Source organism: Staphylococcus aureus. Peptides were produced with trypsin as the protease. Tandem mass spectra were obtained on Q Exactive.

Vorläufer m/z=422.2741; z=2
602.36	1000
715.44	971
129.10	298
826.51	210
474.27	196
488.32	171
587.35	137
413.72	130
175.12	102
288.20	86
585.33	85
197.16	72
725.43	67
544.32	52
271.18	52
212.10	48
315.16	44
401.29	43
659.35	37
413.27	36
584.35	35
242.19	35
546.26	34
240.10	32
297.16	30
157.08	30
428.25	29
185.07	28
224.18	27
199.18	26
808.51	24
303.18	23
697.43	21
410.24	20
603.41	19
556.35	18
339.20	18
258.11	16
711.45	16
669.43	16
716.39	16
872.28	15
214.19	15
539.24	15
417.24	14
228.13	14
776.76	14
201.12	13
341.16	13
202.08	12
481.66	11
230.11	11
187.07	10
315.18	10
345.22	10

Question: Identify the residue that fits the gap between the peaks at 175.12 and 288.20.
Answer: Observed difference: 113.08. Matching residue: leucine or isoleucine (L/I). Residue mass: 113.08.

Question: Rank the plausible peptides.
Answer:
1) KLNSIIR (99%)

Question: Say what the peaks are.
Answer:
- 602.36: y5
- 715.44: y6
- 488.32: y4
- 175.12: y1
- 288.20: y2
- 585.33: y5-NH3
- 271.18: y2-NH3
- 315.16: int. LNS
- 401.29: y3
- 413.27: parent-H2O^2
- 584.35: y5-H2O
- 242.19: b2
- 297.16: int. LNS-H2O
- 428.25: int. LNSI
- 224.18: b2-H2O
- 697.43: y6-H2O
- 556.35: b5
- 339.20: b3-NH3
- 669.43: b6
- 214.19: a2
- 228.13: int. LN
- 201.12: int. SI
- 202.08: int. NS

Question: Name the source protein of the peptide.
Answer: UDP-N-acetylglucosamine--N-acetylmuramyl-(pentapeptide) pyrophosphoryl-undecaprenol N-acetylglucosamine transferase (murG, P65481), residues 201 to 207.

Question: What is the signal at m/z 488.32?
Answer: Ion y4 is the peak at m/z 488.32: the last 4 residues (SIIR), charge 1+.

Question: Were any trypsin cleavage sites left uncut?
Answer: 1, located after K1.